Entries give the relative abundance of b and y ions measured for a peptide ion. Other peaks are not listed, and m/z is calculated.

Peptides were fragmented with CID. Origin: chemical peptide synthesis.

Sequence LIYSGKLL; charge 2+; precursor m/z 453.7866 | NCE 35
* 227.175 : 35 = b_2
* 245.186 : 1 = y_2
* 340.703 : 5 = y_6++
* 388.239 : 2 = b_7++
* 390.239 : 6 = b_3
* 430.302 : 9 = y_4
* 477.271 : 4 = b_4
* 517.334 : 11 = y_5
* 662.387 : 4 = b_6
* 680.398 : 100 = y_6
* 775.471 : 7 = b_7
* 793.482 : 1 = y_7

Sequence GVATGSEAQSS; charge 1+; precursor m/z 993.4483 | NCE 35
* 473.235 : 3 = b_6
* 521.220 : 3 = y_5
* 602.278 : 17 = b_7
* 608.252 : 3 = y_6
* 665.274 : 18 = y_7
* 673.315 : 38 = b_8
* 766.321 : 68 = y_8
* 801.374 : 100 = b_9
* 837.358 : 55 = y_9
* 888.406 : 92 = b_10
* 936.427 : 2 = y_10

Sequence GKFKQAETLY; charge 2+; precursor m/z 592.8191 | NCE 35
* 182.081 : 5 = y_1
* 186.124 : 7 = b_2
* 295.165 : 17 = y_2
* 330.695 : 1 = b_6++
* 333.192 : 7 = b_3
* 395.216 : 8 = b_7++
* 396.213 : 7 = y_3
* 426.727 : 1 = y_7++
* 445.740 : 8 = b_8++
* 461.287 : 14 = b_4
* 502.282 : 100 = b_9++
* 525.255 : 7 = y_4
* 564.308 : 2 = y_9++
* 660.383 : 19 = b_6
* 724.351 : 5 = y_6
* 789.425 : 42 = b_7
* 852.446 : 10 = y_7
* 890.473 : 32 = b_8
* 999.515 : 25 = y_8
* 1003.557 : 15 = b_9

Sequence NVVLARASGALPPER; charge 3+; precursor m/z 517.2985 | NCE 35
* 175.119 : 1 = y_1
* 201.111 : 1 = y_3++
* 214.119 : 15 = b_2
* 306.179 : 3 = y_5++
* 313.187 : 12 = b_3
* 341.698 : 1 = y_6++
* 362.727 : 2 = b_7++
* 401.214 : 3 = y_3
* 406.243 : 5 = b_8++
* 413.725 : 2 = y_8++
* 426.271 : 5 = b_4
* 434.754 : 3 = b_9++
* 449.243 : 2 = y_9++
* 470.272 : 29 = b_10++
* 497.308 : 3 = b_5
* 498.267 : 78 = y_4
* 526.814 : 27 = b_11++
* 527.294 : 23 = y_10++
* 562.812 : 17 = y_11++
* 575.341 : 3 = b_12++
* 611.351 : 6 = y_5
* 619.354 : 43 = y_12++
* 653.409 : 9 = b_6
* 668.888 : 100 = y_13++
* 682.388 : 3 = y_6
* 718.423 : 1 = y_14++
* 724.446 : 2 = b_7
* 739.410 : 4 = y_7
* 811.478 : 2 = b_8
* 868.500 : 1 = b_9
* 939.537 : 10 = b_10
* 1052.621 : 3 = b_11
* 1053.580 : 2 = y_10

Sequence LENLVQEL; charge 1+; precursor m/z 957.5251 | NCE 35
* 357.177 : 9 = b_3
* 389.203 : 11 = y_3
* 470.261 : 18 = b_4
* 488.271 : 6 = y_4
* 569.329 : 51 = b_5
* 601.356 : 3 = y_5
* 697.388 : 44 = b_6
* 715.398 : 12 = y_6
* 826.430 : 100 = b_7
* 844.441 : 2 = y_7

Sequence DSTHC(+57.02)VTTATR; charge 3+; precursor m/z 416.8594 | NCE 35
* 175.119 : 1 = y_1
* 203.066 : 1 = b_2
* 224.629 : 3 = y_4++
* 275.153 : 5 = y_5++
* 276.167 : 2 = y_2
* 304.114 : 8 = b_3
* 347.204 : 7 = y_3
* 350.640 : 14 = b_6++
* 401.163 : 19 = b_7++
* 404.703 : 100 = y_7++
* 448.251 : 16 = y_4
* 451.687 : 2 = b_8++
* 487.206 : 2 = b_9++
* 523.756 : 5 = y_9++
* 549.299 : 24 = y_5
* 700.272 : 4 = b_6

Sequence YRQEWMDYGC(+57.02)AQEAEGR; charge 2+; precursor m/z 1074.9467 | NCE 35
* 320.172 : 1 = b_2
* 361.183 : 1 = y_3
* 432.220 : 6 = y_4
* 577.273 : 7 = b_4
* 689.321 : 2 = y_6
* 760.358 : 4 = y_7
* 763.352 : 3 = b_5
* 894.393 : 6 = b_6
* 920.389 : 3 = y_8
* 977.411 : 9 = y_9
* 993.415 : 3 = y_16++
* 1009.420 : 100 = b_7
* 1140.474 : 88 = y_10
* 1172.483 : 4 = b_8
* 1229.504 : 2 = b_9
* 1255.501 : 9 = y_11
* 1386.541 : 5 = y_12
* 1572.621 : 12 = y_13
* 1717.673 : 6 = b_13
* 1829.722 : 2 = y_15
* 1917.753 : 4 = b_15
* 1974.775 : 2 = b_16

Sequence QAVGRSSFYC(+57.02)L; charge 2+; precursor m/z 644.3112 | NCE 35
* 200.103 : 2 = b_2
* 292.133 : 86 = y_2
* 299.171 : 17 = b_3
* 417.217 : 5 = b_8++
* 455.196 : 79 = y_3
* 495.229 : 29 = y_8++
* 498.749 : 40 = b_9++
* 512.294 : 29 = b_5
* 544.763 : 21 = y_9++
* 578.764 : 100 = b_10++
* 580.282 : 21 = y_10++
* 599.326 : 50 = b_6
* 602.264 : 36 = y_4
* 686.358 : 14 = b_7
* 689.296 : 7 = y_5
* 776.328 : 17 = y_6
* 833.426 : 60 = b_8
* 932.429 : 5 = y_7
* 989.451 : 38 = y_8
* 996.490 : 76 = b_9
* 1088.519 : 33 = y_9
* 1159.556 : 2 = y_10

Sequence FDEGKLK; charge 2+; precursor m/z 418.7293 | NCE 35
* 147.113 : 13 = y_1
* 260.197 : 9 = y_2
* 263.103 : 42 = b_2
* 345.195 : 1 = y_6++
* 574.356 : 100 = y_5
* 577.262 : 5 = b_5
* 689.383 : 39 = y_6
* 690.346 : 19 = b_6

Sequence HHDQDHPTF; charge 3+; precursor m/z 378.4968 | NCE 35
* 166.086 : 20 = y_1
* 195.580 : 3 = b_3++
* 259.609 : 4 = b_4++
* 267.134 : 2 = y_2
* 275.125 : 5 = b_2
* 308.640 : 11 = y_5++
* 317.122 : 18 = b_5++
* 364.187 : 20 = y_3
* 372.669 : 100 = y_6++
* 385.652 : 11 = b_6++
* 390.152 : 2 = b_3
* 430.183 : 2 = y_7++
* 434.178 : 2 = b_7++
* 484.702 : 76 = b_8++
* 616.273 : 2 = y_5
* 633.238 : 4 = b_5

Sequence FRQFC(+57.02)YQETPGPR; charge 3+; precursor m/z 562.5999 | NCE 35
* 175.119 : 2 = y_1
* 213.627 : 10 = y_4++
* 264.150 : 6 = y_5++
* 272.172 : 3 = y_2
* 304.177 : 6 = b_2
* 328.672 : 1 = y_6++
* 329.193 : 10 = y_3
* 370.171 : 11 = b_5++
* 392.701 : 8 = y_7++
* 426.246 : 100 = y_4
* 432.235 : 5 = b_3
* 451.703 : 27 = b_6++
* 474.233 : 10 = y_8++
* 515.732 : 67 = b_7++
* 527.294 : 46 = y_5
* 554.248 : 13 = y_9++
* 579.304 : 10 = b_4
* 580.253 : 31 = b_8++
* 627.782 : 2 = y_10++
* 630.777 : 91 = b_9++
* 656.336 : 54 = y_6
* 679.303 : 4 = b_10++
* 691.812 : 4 = y_11++
* 707.814 : 2 = b_11++
* 739.334 : 22 = b_5
* 756.340 : 4 = b_12++
* 769.862 : 11 = y_12++
* 784.395 : 18 = y_7
* 902.398 : 7 = b_6
* 947.458 : 7 = y_8
* 1030.456 : 5 = b_7
* 1159.499 : 3 = b_8
* 1260.547 : 4 = b_9